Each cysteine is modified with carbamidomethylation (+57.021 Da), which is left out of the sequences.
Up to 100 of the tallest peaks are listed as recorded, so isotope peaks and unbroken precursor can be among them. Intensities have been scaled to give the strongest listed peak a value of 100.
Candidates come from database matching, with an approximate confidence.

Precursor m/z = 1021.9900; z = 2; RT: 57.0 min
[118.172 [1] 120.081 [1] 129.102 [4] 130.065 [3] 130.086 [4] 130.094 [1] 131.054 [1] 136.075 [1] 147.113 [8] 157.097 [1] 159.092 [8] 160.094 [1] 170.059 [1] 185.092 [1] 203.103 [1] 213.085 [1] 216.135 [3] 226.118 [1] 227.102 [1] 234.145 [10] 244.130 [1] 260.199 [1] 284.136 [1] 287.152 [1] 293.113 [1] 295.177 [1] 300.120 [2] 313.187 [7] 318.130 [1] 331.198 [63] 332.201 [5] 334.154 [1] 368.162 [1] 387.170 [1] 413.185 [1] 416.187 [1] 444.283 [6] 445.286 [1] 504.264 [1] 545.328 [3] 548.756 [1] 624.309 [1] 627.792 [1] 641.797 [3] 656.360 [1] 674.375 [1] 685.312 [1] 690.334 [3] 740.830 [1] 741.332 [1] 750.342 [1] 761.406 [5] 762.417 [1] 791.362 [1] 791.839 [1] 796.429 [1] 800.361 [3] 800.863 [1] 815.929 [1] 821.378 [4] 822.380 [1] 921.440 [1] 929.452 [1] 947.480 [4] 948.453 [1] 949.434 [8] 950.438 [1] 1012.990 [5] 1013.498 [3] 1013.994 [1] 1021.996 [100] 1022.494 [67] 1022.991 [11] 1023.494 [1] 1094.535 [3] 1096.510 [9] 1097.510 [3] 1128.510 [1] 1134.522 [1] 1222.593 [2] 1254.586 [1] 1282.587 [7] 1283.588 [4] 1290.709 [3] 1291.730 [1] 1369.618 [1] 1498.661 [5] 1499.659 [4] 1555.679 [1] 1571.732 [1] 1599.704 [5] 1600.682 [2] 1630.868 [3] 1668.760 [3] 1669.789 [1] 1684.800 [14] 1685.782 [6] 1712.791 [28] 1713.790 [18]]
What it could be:
1. FREAWMQFWSETLPSK 0.99
Monoisotopic mass: 2041.9720 Da; Mass error: -3.2 ppm; Protein: Carboxylesterase 3 (CES3, Q6UWW8); Species: Homo sapiens; Order not fixed by the main ion series: R2-A4
Fragment ions: 147.11 [y1], 234.15 [y2], 331.20 [y3], 444.28 [y4], 545.33 [y5], 674.38 [y6], 761.41 [y7], 947.48 [y8], 948.45 [y15²⁺], 504.26 [b4], 690.33 [b5], 821.38 [b6], 949.43 [b7], 1096.51 [b8], 548.76 [b8²⁺], 1282.59 [b9], 641.80 [b9²⁺], 1369.62 [b10], 685.31 [b10²⁺], 1498.66 [b11], 1599.70 [b12], 800.36 [b12²⁺], 1712.79 [b13], 129.10 [y1-H2O], 130.09 [y1-NH3], 216.14 [y2-H2O], 313.19 [y3-H2O], 656.36 [y6-H2O], 287.15 [b2-NH3], 740.83 [b11-H2O²⁺], 791.36 [b12-H2O²⁺], 791.84 [b12-NH3²⁺], 921.44 [a7], 1254.59 [a9], 1684.80 [a13], 1012.99 [prec-H2O²⁺], 1022.00 [prec²⁺], 157.10 [internal-PS-CO], 185.09 [internal-PS], 318.13 [internal-WM], 334.15 [internal-FW], 387.17 [internal-EAW], 120.08 [F immonium], 159.09 [W immonium], 160.09 [W immonium isotope], 332.20 [y3 isotope], 445.29 [y4 isotope], 741.33 [b11-H2O²⁺ isotope], 800.86 [b12²⁺ isotope], 822.38 [b6 isotope], 950.44 [b7 isotope], 1013.50 [prec-H2O²⁺ isotope], 1013.99 [prec-H2O²⁺ 2nd isotope], 1022.49 [prec²⁺ isotope], 1022.99 [prec²⁺ 2nd isotope], 1023.49 [prec²⁺ 3rd isotope], 1097.51 [b8 isotope], 1283.59 [b9 isotope], 1499.66 [b11 isotope], 1713.79 [b13 isotope]

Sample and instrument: Sample: Homo sapiens. The protease used was trypsin. Fragmentation = HCD.